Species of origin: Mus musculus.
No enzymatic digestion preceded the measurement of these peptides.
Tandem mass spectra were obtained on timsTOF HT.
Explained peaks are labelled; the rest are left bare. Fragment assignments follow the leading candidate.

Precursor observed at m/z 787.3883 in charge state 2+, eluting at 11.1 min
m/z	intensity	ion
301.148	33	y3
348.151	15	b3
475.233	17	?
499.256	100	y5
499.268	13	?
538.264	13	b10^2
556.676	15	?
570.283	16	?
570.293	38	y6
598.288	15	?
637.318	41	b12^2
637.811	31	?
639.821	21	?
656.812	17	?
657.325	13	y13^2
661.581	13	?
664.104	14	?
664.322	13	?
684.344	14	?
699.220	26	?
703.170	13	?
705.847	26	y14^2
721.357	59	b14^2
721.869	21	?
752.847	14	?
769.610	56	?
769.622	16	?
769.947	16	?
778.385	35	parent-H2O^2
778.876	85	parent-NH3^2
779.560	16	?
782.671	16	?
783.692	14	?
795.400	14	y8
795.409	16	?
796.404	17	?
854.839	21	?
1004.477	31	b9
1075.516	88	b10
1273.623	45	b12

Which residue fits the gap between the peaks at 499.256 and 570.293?
A residue mass of 71.037, that of alanine (A), matches the observed gap of 71.037.

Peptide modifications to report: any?
No modification to report.

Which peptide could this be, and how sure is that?
#1 YPSSSRTPQAPTPAN, firm

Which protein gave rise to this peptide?
Serine/arginine repetitive matrix protein 2 (Srrm2, Q8BTI8), residues 2275 to 2289.